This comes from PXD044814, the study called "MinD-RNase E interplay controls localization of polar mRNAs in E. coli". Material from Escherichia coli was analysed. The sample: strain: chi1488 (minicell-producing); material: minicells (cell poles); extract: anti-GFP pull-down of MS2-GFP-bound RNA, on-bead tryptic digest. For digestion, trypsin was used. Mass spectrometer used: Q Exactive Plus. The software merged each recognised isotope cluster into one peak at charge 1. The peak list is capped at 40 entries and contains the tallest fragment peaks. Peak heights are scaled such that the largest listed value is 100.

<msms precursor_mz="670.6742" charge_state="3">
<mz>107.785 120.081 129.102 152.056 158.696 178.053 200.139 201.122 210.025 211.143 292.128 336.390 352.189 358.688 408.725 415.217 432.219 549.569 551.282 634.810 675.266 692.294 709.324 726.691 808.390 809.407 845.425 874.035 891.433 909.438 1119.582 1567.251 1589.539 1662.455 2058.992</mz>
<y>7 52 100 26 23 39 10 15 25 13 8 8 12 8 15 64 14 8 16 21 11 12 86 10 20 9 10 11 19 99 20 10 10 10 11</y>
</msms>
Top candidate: AKPGQDFFPLTVNYQER
Confidence in the match: fairly high
PTMs: none; Formula: C92H136N24O27; Calculated mass: 2009.0007 Da; Precursor error: +0.0 ppm; Matched intensity: 44%; Protein: Polyribonucleotide nucleotidyltransferase (pnp, Q8X9M3); Residues: 50-66; Neutral mass: 2009.001 Da; Order taken from the database: A1-K2, P3-F8, P9-L10, N13-Y14, Q15-R17
Marked peaks:
120.081	F immonium
200.139	b2
201.122	int(TV)
211.143	int(PL)
292.128	int(YQ)
432.219	y3
692.294	y5-NH3
709.324	y5
808.390	y6
891.433	b8
909.438	y7
1119.582	y9